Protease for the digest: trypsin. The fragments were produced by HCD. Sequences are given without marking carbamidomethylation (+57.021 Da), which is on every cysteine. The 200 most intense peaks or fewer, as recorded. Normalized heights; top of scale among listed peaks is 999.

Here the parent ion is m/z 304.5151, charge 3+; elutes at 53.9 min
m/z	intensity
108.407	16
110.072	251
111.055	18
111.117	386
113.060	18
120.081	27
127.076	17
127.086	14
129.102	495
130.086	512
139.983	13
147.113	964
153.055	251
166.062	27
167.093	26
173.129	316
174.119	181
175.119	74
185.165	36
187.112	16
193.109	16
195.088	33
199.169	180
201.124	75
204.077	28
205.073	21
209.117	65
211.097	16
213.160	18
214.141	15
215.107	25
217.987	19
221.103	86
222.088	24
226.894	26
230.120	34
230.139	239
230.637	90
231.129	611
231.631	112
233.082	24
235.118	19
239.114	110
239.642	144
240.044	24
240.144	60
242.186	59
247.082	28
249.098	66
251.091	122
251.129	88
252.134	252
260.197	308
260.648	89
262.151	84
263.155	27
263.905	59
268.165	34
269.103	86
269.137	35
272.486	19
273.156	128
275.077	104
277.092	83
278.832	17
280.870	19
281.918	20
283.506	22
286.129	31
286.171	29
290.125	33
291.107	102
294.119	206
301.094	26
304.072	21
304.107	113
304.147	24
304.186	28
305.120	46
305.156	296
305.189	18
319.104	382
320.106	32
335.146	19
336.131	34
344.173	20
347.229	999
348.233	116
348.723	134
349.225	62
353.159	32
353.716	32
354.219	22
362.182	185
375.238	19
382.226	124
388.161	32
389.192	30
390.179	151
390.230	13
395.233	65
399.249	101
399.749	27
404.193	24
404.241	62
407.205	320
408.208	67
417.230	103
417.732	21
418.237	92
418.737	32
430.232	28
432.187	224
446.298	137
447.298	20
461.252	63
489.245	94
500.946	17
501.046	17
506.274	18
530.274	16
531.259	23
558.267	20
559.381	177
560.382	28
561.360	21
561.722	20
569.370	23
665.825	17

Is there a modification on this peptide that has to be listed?
Negative.

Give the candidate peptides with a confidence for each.
NTHLVSLK (secure, 99%)

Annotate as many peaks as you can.
y1 +K: 147.113
y2 +L: 260.197
y3 +S: 347.229
y3^2: 174.119
y4 +V: 446.298
y5 +L: 559.381
y6^2 +H: 348.723
y7^2 +T: 399.249
b3 +NTH: 353.159
y1-H2O: 129.102
y1-NH3: 130.086
y2-H2O: 242.186
b3-H2O: 335.146
b3-NH3: 336.131
immonium H: 110.072
y3 13C: 348.233
y6^2 13C: 349.225
y7^2 13C: 399.749
y4 13C: 447.298
y5 13C: 560.382

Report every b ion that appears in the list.
b3.